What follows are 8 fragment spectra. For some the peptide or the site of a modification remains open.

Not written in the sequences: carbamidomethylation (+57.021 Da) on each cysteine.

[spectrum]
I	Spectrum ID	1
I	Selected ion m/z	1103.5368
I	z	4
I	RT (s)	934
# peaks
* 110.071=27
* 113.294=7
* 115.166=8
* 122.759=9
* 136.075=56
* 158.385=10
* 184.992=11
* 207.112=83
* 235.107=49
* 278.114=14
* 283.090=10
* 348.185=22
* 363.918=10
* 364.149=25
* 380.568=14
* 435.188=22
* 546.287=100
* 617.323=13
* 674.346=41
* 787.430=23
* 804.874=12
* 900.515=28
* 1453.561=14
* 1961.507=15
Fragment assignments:
348.19,y4
546.29,y6 +PT
617.32,y7 +A
674.35,y8 +G
787.43,y9 +L
900.52,y10 +L
235.11,b2 +AY
364.15,b3 +E
435.19,b4 +A
207.11,a2
278.11,int(YN)
110.07,immonium H
136.08,immonium Y
Top candidate: AYEALYNFSHFNPVQTQIFHTLYHTDCNVLLGAPTGSGK
How sure: low
Competing matches: -

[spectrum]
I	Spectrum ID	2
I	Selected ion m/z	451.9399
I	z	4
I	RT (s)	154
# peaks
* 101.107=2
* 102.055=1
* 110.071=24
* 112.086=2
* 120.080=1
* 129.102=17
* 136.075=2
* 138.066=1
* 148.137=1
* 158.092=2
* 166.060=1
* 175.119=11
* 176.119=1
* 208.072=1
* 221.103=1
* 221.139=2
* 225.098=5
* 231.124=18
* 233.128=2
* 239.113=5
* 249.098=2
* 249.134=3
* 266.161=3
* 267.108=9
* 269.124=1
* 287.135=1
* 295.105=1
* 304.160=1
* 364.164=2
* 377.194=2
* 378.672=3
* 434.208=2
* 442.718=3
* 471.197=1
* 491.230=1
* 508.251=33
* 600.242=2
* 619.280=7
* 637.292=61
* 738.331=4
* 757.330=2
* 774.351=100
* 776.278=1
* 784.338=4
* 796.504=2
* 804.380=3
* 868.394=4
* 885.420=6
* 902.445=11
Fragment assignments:
364.16,y3 +CGK
776.28,y6 +CDH
225.10,b2 +SH
129.10,y1-H2O
101.11,immonium K
102.06,immonium E
110.07,immonium H
136.08,immonium Y
Top candidate: SHTGEKPYECDHCGK
How sure: low
Competing matches: -

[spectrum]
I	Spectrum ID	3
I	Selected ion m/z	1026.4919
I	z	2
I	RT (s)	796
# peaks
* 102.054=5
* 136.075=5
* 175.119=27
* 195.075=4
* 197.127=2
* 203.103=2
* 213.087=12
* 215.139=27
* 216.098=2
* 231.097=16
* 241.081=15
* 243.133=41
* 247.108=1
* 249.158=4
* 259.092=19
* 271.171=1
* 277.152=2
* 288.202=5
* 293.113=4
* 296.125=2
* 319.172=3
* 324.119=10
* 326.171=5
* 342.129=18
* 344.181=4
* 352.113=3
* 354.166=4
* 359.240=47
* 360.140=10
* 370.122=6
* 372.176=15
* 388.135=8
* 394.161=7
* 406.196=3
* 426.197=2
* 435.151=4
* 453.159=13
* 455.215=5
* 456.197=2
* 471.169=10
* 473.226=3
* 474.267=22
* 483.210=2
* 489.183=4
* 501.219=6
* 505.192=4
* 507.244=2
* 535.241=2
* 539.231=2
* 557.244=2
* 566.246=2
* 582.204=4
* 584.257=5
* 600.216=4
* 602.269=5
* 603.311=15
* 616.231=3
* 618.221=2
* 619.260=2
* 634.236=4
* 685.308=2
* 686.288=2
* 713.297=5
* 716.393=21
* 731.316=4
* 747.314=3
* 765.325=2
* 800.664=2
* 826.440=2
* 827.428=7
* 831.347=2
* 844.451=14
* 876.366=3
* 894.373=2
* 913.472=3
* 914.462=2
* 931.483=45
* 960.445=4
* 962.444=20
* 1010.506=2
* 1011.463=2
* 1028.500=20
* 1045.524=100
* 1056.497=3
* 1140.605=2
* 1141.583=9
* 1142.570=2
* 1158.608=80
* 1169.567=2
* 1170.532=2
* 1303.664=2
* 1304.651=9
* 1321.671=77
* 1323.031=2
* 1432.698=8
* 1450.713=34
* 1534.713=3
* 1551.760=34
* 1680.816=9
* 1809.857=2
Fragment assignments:
175.12,y1 +R
288.20,y2 +I
359.24,y3 +A
474.27,y4 +D
603.31,y5 +E
716.39,y6 +L
844.45,y7 +Q
931.48,y8 +S
1045.52,y9 +N
1158.61,y10 +L
1321.67,y11 +Y
1450.71,y12 +E
1551.76,y13 +T
1680.82,y14 +E
1809.86,y15 +E
243.13,b2 +LE
372.18,b3 +E
501.22,b4 +E
602.27,b5 +T
731.32,b6 +E
894.37,b7 +Y
826.44,y7-H2O
827.43,y7-NH3
913.47,y8-H2O
914.46,y8-NH3
1028.50,y9-NH3
1140.61,y10-H2O
1141.58,y10-NH3
1303.66,y11-H2O
1304.65,y11-NH3
1432.70,y12-H2O
354.17,b3-H2O
483.21,b4-H2O
584.26,b5-H2O
713.30,b6-H2O
876.37,b7-H2O
215.14,a2
344.18,a3
473.23,a4
203.10,int(ET-CO)
213.09,int(ET-H2O)
216.10,int(SQ)
231.10,int(ET)
241.08,int(EE-H2O)
249.16,int(YL-CO)
259.09,int(EE)
277.15,int(YL)
293.11,int(EY)
342.13,int(EET-H2O)
360.14,int(EET)
370.12,int(EEE-H2O)
388.14,int(EEE)
394.16,int(TEY)
406.20,int(EYL)
489.18,int(EEET)
507.24,int(TEYL)
102.05,immonium E
136.08,immonium Y
Top candidate: LEEETEYLNSQLEDAIR
How sure: very high
Competing matches: -
Calculated mass: 2050.9695 Da
Bonds covered: 15 of 16
Residues the ladder does not order: L1-E2

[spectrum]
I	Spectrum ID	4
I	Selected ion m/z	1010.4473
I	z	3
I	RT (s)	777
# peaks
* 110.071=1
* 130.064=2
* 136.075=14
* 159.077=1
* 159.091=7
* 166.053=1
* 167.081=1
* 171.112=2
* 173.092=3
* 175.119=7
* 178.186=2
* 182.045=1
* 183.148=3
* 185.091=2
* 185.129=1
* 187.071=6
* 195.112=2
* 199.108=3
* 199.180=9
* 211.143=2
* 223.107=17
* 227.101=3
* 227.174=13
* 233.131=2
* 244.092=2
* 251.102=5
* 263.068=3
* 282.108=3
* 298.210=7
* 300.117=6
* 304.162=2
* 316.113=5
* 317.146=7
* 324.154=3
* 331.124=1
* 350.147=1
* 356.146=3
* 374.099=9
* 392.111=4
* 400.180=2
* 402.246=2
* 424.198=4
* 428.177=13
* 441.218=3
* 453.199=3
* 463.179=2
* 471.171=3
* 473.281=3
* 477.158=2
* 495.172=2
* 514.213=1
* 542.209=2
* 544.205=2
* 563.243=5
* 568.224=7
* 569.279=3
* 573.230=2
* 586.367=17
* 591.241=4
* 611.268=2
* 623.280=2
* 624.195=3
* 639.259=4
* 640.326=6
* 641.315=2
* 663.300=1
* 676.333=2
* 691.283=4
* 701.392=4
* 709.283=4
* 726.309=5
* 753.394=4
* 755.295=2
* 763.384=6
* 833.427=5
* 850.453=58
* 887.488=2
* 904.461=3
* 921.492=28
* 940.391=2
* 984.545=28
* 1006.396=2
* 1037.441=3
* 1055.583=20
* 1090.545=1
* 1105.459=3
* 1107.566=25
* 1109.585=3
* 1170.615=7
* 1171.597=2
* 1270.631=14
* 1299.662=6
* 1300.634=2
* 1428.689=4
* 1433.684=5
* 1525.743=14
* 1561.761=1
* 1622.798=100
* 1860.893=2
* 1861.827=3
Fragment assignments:
175.12,y1 +R
304.16,y2 +E
441.22,y3 +H
569.28,y4 +Q
640.33,y5 +A
753.39,y6 +L
850.45,y7 +P
921.49,y8 +A
1107.57,y9 +W
1270.63,y10 +Y
1433.68,y11 +Y
1561.76,y12 +Q
1860.89,y15 +PSD
251.10,b2 +SY
495.17,b4 +ED
755.30,b6 +M(+15.99)I
424.20,y3-NH3
623.28,y5-NH3
833.43,y7-NH3
904.46,y8-NH3
1090.55,y9-NH3
477.16,b4-H2O
624.20,b5-H2O
1006.40,b9-CH4SO
223.11,a2
282.11,int(PSD-H2O)
300.12,int(PSD)
316.11,int(GEE)
331.12,int(SDQ)
374.10,int(EDM(+15.99)-H2O)
392.11,int(EDM(+15.99))
428.18,int(PSDQ)
591.24,int(PSDQY)
110.07,immonium H
136.08,immonium Y
159.09,immonium W
Top candidate: SYEDM(+15.99)IGEEVPSDQYYWAPLAQHER
How sure: very high
Competing matches: -
Calculated mass: 3028.3185 Da
Bonds covered: 16 of 24
Residues the ladder does not order: S1-Y2, E3-D4, M5-I6, G7-V10, P11-D13

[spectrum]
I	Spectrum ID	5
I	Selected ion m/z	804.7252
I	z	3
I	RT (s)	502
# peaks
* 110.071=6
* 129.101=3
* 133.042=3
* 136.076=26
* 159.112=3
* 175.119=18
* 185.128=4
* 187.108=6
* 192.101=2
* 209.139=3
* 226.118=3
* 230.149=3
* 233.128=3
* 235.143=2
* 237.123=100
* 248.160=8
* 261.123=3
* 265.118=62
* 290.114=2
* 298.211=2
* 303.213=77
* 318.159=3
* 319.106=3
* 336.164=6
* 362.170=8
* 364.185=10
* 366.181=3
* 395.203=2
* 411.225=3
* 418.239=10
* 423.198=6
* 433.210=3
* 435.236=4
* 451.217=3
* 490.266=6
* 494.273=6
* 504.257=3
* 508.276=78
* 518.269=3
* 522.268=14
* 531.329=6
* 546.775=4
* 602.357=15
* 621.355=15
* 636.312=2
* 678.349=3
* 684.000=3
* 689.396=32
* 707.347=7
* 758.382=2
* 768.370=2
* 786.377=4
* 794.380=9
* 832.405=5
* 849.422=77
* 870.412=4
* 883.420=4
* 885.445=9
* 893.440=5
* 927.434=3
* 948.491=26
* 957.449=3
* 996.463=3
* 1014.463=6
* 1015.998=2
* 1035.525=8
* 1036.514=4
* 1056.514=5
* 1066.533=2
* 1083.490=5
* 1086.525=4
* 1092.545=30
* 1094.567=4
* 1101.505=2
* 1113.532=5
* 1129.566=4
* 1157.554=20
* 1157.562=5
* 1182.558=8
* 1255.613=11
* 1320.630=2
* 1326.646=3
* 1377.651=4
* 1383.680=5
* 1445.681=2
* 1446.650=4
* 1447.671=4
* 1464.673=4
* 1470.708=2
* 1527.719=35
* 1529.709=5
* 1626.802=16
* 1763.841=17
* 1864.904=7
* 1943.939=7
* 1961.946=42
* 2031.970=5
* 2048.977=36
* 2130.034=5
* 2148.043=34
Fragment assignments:
175.12,y1 +R
303.21,y2 +K
418.24,y3 +D
531.33,y4 +I
602.36,y5 +A
689.40,y6 +S
849.42,y7 +C
948.49,y8 +V
1035.53,y9 +S
518.27,y9²⁺
1092.55,y10 +G
546.78,y10²⁺
1255.61,y11 +Y
1326.65,y12 +A
1383.68,y13 +G
1470.71,y14 +S
1527.72,y15 +G
1626.80,y16 +V
1763.84,y17 +H
1864.90,y18 +T
1961.95,y19 +P
2048.98,y20 +S
2148.04,y21 +V
265.12,b2 +TY
364.19,b3 +V
451.22,b4 +S
786.38,b7 +PTH
885.45,b8 +V
1086.53,b11 +GSG
1157.56,b12 +A
1320.63,b13 +Y
1377.65,b14 +G
1464.67,b15 +S
832.41,y7-NH3
1943.94,y19-H2O
2031.97,y20-NH3
1016.00,y20-H2O²⁺
2130.03,y21-H2O
433.21,b4-H2O
768.37,b7-H2O
1446.65,b15-H2O
237.12,a2
758.38,a7
1129.57,a12
159.11,int(VS-CO)
185.13,int(AI)
187.11,int(VS)
319.11,int(CSA)
336.16,int(PTH)
395.20,int(THVG)
423.20,int(SPTH)
435.24,int(PTHV)
110.07,immonium H
133.04,immonium C(cam)
136.08,immonium Y
Top candidate: TYVSPTHVGSGAYGSVCSAIDKR
How sure: very high
Competing matches: -
Calculated mass: 2411.1540 Da
Bonds covered: 21 of 22
Residues the ladder does not order: T1-Y2

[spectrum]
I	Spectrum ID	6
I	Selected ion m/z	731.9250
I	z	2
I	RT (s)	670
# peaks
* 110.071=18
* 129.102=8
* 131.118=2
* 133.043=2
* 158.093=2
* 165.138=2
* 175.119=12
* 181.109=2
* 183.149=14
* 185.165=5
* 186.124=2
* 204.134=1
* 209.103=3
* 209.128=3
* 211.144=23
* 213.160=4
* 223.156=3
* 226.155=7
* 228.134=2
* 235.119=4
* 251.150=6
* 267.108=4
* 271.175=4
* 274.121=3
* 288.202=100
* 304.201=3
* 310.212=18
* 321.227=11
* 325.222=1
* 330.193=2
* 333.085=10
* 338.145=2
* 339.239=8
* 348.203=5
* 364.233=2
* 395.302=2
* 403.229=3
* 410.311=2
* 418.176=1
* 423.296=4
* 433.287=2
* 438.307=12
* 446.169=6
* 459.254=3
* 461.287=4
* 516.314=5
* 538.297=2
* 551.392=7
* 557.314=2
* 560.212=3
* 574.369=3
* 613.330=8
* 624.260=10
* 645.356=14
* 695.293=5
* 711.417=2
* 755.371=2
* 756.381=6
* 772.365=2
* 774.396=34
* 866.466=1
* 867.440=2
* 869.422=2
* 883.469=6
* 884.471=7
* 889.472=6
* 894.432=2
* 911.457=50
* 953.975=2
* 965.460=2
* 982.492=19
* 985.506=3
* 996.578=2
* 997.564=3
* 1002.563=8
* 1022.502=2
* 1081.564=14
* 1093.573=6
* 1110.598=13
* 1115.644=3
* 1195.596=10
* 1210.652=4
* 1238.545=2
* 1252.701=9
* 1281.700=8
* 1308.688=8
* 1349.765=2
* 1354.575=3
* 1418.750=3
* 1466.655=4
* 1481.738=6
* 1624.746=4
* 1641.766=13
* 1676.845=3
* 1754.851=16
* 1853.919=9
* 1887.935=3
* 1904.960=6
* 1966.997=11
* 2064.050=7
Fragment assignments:
204.13,y2 +GK
459.25,y5 +PGT
613.33,y7 +GP
889.47,y9 +LY
1002.56,y10 +L
1115.64,y11 +L
1252.70,y12 +H
1349.77,y13 +P
211.14,b2 +LP
348.20,b3 +H
461.29,b4 +L
574.37,b5 +L
129.10,y1-H2O
186.12,y2-H2O
538.30,y6-H2O
330.19,b3-H2O
183.15,a2
110.07,immonium H
Top candidate: LPHLLLYGPPGTGK
How sure: very high
Competing matches: -
Calculated mass: 1461.8344 Da
Bonds covered: 8 of 13
Residues the ladder does not order: L6-Y7, G8-P9, P10-T12, G13-K14

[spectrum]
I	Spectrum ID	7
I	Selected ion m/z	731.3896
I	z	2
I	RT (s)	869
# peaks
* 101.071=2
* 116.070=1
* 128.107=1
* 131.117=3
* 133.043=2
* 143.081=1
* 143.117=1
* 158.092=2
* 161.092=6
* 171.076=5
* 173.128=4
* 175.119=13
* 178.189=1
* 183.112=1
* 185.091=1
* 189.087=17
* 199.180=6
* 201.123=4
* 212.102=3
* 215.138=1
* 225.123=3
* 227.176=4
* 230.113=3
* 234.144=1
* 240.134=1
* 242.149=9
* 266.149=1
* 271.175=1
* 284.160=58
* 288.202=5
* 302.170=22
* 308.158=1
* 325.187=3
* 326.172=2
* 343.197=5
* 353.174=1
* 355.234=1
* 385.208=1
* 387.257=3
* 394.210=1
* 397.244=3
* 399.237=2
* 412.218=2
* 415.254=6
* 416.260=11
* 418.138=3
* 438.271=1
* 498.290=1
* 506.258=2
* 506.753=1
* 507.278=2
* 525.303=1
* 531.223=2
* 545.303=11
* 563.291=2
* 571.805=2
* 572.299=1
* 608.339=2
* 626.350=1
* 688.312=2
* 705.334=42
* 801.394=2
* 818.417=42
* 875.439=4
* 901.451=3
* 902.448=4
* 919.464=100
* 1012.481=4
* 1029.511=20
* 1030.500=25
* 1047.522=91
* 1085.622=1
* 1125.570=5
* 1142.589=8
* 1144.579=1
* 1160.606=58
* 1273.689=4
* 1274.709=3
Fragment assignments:
175.12,y1 +R
288.20,y2 +L
416.26,y3 +Q
545.30,y4 +E
705.33,y5 +C
818.42,y6 +L
919.46,y7 +T
1047.52,y8 +Q
1160.61,y9 +L
1273.69,y10 +I
189.09,b2 +TS
302.17,b3 +I
415.25,b4 +L
158.09,y1-NH3
271.18,y2-NH3
399.24,y3-NH3
688.31,y5-NH3
801.39,y6-NH3
901.45,y7-H2O
1030.50,y8-NH3
1142.59,y9-H2O
571.81,y9-H2O²⁺
572.30,y9-NH3²⁺
171.08,b2-H2O
284.16,b3-H2O
397.24,b4-H2O
525.30,b5-H2O
626.35,b6-H2O
161.09,a2
387.26,a4
173.13,int(SI-CO)
183.11,int(SI-H2O)
199.18,int(IL-CO)
201.12,int(SI)
212.10,int(QT-H2O)
215.14,int(TL)
227.18,int(IL)
230.11,int(QT)
242.15,int(LQ)
325.19,int(LQT-H2O)
343.20,int(LQT)
355.23,int(ILQ)
418.14,int(CEQ)
531.22,int(LCEQ)
101.07,immonium Q
133.04,immonium C(cam)
Top candidate: TSILQTLCEQLR
How sure: very high
Competing matches: -
Calculated mass: 1460.7657 Da
Bonds covered: 10 of 11
Residues the ladder does not order: T1-S2

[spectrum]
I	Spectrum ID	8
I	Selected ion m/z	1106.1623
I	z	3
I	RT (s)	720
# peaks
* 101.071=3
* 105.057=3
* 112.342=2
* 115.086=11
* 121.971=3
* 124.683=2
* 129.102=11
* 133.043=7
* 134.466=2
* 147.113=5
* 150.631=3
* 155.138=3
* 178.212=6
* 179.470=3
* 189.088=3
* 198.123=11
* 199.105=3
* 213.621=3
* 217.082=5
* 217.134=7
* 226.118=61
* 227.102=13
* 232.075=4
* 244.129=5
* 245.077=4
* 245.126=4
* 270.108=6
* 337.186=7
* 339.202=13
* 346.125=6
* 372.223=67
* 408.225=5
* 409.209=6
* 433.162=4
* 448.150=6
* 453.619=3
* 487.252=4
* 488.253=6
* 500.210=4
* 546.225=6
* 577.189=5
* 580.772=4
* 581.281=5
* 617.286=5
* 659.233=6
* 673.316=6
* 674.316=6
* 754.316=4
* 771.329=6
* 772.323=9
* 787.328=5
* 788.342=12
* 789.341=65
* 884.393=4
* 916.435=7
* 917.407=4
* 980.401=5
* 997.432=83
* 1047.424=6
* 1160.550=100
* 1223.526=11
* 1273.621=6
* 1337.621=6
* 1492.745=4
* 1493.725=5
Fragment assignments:
147.11,y1 +K
372.22,y3 +PQ
487.25,y4 +D
244.13,y4²⁺
673.32,y6 +EG
788.34,y7 +D
916.44,y8 +K
1160.55,y10 +PF
226.12,b2 +PQ
339.20,b3 +L
997.43,b13
1223.53,b15 +PE
129.10,y1-H2O
408.23,b4-H2O
409.21,b4-NH3
980.40,b13-NH3
198.12,a2
189.09,int(TD-CO)
199.11,int(PE-CO)
217.08,int(TD)
217.13,int(PF-CO)
227.10,int(PE)
232.08,int(CA)
245.08,int(DE)
245.13,int(PF)
270.11,int(GDP)
346.13,int(TDE)
448.15,int(CATD)
674.32,int(PFKDEG)
101.07,immonium Q
133.04,immonium C(cam)
Top candidate: PQLSGGGGGGGGDPELCATDEMIPFKDEGDPQK
How sure: high
Competing matches: -
Calculated mass: 3315.4660 Da
Bonds covered: 11 of 32
Residues the ladder does not order: P1-Q2, S4-D13, P14-E15, L16-I23, P24-F25, E28-G29, P31-Q32

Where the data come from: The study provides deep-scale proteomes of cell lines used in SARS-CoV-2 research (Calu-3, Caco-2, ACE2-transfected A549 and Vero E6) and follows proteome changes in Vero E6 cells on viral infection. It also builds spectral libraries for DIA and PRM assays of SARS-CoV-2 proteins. Proteolysis: trypsin. The peptides were measured on Orbitrap Fusion Lumos.